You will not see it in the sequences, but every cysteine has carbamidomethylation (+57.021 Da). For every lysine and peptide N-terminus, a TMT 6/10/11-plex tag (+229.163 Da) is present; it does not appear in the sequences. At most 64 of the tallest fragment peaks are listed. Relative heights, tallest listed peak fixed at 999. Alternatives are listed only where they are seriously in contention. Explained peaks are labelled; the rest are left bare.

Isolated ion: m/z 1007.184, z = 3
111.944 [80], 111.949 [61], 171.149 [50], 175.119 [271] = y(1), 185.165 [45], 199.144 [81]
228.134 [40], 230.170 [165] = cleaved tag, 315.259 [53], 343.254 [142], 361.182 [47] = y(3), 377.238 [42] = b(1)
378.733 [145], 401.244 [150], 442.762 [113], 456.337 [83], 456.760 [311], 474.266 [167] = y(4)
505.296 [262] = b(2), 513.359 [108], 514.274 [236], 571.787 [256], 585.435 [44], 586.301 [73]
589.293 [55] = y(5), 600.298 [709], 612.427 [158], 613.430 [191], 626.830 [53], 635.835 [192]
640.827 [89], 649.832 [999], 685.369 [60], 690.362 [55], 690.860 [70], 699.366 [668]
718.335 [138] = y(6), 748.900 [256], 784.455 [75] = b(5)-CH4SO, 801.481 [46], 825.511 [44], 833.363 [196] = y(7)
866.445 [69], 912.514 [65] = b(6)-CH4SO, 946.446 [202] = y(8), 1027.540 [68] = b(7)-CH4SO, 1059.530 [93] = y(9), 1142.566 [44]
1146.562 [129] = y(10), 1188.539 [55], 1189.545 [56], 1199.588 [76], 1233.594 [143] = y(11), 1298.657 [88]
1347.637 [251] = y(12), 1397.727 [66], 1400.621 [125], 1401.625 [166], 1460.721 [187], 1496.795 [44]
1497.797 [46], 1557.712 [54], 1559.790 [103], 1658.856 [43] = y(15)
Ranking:
* FQPM[Oxidation]VQDNGVVVINSSLIDEDLADR - very high, 99%
Modifications: oxidation on M4
Theoretical neutral mass: 3018.5171 Da
Matched intensity: 26%
Bond coverage: 14 of 24
Protein: 2-oxoacid:ferredoxin oxidoreductase subunit gamma (DQK91_04195, A0A6P1ZJW5)

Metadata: Sampled organism(s): Oceanidesulfovibrio marinus. Sample details: run type: fraction series; strain: CS1; material: cells. Digestion: trypsin. Acquired on Q Exactive Plus with HCD.